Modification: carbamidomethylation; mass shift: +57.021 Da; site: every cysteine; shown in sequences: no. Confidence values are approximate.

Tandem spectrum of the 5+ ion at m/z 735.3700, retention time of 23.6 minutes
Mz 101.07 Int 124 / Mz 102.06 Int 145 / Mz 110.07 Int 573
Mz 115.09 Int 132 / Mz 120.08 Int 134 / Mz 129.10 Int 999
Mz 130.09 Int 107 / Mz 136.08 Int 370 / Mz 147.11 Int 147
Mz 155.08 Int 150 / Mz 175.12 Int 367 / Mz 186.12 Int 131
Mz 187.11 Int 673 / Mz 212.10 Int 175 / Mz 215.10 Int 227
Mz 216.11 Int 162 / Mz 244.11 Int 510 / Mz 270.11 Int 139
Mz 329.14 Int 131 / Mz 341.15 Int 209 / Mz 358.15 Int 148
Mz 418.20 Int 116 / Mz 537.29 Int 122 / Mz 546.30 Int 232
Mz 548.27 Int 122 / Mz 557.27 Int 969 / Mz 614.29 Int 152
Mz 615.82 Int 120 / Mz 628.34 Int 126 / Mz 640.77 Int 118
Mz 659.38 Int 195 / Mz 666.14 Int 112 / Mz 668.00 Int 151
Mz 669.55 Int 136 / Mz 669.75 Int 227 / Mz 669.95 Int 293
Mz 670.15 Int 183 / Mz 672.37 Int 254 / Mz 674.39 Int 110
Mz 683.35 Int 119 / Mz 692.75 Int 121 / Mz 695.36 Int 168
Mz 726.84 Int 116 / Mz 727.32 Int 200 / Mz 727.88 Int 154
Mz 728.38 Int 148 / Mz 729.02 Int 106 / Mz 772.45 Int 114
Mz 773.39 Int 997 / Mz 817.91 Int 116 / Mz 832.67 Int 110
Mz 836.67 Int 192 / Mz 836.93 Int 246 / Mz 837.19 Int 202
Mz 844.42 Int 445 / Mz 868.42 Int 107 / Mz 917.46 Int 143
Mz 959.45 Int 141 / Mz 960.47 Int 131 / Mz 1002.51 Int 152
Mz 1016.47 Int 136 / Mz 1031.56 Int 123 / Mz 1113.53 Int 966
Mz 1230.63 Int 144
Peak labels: y1 at 175.12 | y3 at 418.20 | y4 at 546.30 | y5 at 674.39 | y7 at 917.46 | y10 at 1230.63 | y10^2 at 615.82 | y11^2 at 672.37 | y13^3 at 537.29 | y26^3 at 1002.51 | y30^5 at 669.75 | b2 at 215.10 | b3 at 329.14 | y12-18^2 at 727.88 | y12-17^2 at 728.38 | a2 at 187.11 | internal PGG at 212.10 | imm. Q at 101.07 | imm. E at 102.06 | imm. H at 110.07 | y30^5 13C at 669.95 | y30^5 13C2 at 670.15
Peptide call: DVNPGGKEETPGQRPAVTETHQ[Deamidated]LAELNEKKNER
Estimated probability: 60%
Next best: DVNPGGKEETPGQ[Deamidated]RPAVTETHQLAELNEKKNER (prob. 20%); DVNPGGKEETPGQRPAVTETHQLAELNEKKNER via the M+1 peak (prob. 5%)
Species: Homo sapiens
Precursor neutral mass: 3671.814 Da
Probably mixed in: GWNPGDAPQTSQGR, 2+, precursor 735.84. Ions: b2 at 244.11 | b3 at 358.15 | y7 at 773.39 | y8 at 844.42 | y9 at 959.45 | y10 at 1016.47 | y11 at 1113.53

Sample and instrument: The sample is from Homo sapiens. Sample conditions: material: peripheral blood mononuclear cells; treatment: inflammatory stimulation; extract: nuclear proteins; method: Q Exactive LC-MS/MS. The proteins had been digested by trypsin. Fragmentation type: HCD.